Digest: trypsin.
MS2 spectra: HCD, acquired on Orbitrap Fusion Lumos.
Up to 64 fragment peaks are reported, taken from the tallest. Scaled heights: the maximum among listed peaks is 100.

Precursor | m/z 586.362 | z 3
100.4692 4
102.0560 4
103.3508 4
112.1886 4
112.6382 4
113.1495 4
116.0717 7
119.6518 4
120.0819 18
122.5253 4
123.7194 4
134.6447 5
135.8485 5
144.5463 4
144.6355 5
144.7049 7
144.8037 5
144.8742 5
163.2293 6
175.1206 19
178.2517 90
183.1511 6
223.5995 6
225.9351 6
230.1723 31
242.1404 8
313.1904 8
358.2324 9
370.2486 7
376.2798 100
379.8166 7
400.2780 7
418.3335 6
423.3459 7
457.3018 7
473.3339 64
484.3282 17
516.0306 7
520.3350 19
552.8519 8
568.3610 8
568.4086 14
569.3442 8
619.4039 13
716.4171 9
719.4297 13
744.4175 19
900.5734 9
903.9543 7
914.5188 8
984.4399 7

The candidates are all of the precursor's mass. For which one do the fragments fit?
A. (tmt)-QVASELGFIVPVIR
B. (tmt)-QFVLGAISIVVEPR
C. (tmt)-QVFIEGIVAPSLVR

Choice A, (tmt)-QVASELGFIVPVIR. The counts of b and y ions that match are 7 for A, 2 for B and 3 for C.

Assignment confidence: secure
Fragment assignments:
102.0560	imm E
120.0819	imm F
175.1206	y(1)
230.1723	tag ion
358.2324	b(1)
370.2486	y(3)-NH3
457.3018	b(2)
484.3282	y(4)
716.4171	a(5)
744.4175	b(5)
900.5734	y(8)
914.5188	b(7)